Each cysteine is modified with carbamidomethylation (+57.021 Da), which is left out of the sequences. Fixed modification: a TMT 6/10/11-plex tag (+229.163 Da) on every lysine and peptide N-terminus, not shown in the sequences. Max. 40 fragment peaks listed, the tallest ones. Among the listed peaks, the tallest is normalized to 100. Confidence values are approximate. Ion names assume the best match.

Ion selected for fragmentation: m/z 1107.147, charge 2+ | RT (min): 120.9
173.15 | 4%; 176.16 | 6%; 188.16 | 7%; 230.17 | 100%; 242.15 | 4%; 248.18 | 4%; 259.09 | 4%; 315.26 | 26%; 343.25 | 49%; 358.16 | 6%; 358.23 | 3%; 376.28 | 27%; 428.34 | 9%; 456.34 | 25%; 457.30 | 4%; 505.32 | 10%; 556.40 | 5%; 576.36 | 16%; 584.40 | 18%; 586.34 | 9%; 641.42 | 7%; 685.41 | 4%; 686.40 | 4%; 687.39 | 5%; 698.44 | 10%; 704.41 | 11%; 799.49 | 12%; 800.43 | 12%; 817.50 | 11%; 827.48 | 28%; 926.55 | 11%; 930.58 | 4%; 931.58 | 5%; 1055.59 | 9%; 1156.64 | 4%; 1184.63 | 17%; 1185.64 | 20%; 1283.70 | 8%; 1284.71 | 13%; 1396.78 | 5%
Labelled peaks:
376.28 y_1 +K
505.32 y_2 +E
576.36 y_3 +A
704.41 y_4 +Q
817.50 y_5 +L
930.58 y_6 +I
343.25 b_1 +L
456.34 b_2 +L
584.40 b_3 +Q
641.42 b_4 +G
698.44 b_5 +G
827.48 b_6 +E
926.55 b_7 +V
1055.59 b_8 +E
1184.63 b_9 +E
1283.70 b_10 +V
1396.78 b_11 +I
686.40 y_4-H2O
687.39 y_4-NH3
799.49 y_5-H2O
315.26 a_1
428.34 a_2
556.40 a_3
1156.64 a_9
242.15 internal LQ
259.09 internal EE
358.16 internal EVE
230.17 cleaved tag
1185.64 b_9 isotope
Suggested sequence: LLQGGEVEEVILQAEK - 99%
PTMs: only the fixed ones | Elemental formula: C93[13C]8H171N21[15N]2O31 | Monoisotopic mass: 2212.2720 Da | Share of listed intensity explained: 87% | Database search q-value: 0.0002 | Source protein: NADH dehydrogenase [ubiquinone] 1 alpha subcomplex subunit 5 (Ndufa5, Q9CPP6) | Taxon: Mus musculus | Precursor neutral mass: 2212.279 Da | Peptide ends: one end was not made by the enzyme

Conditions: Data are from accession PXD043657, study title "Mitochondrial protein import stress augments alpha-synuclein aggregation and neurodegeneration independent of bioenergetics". The material is from Mus musculus. The sample was digested using trypsin. Mass spectrometer used: Orbitrap Fusion Lumos.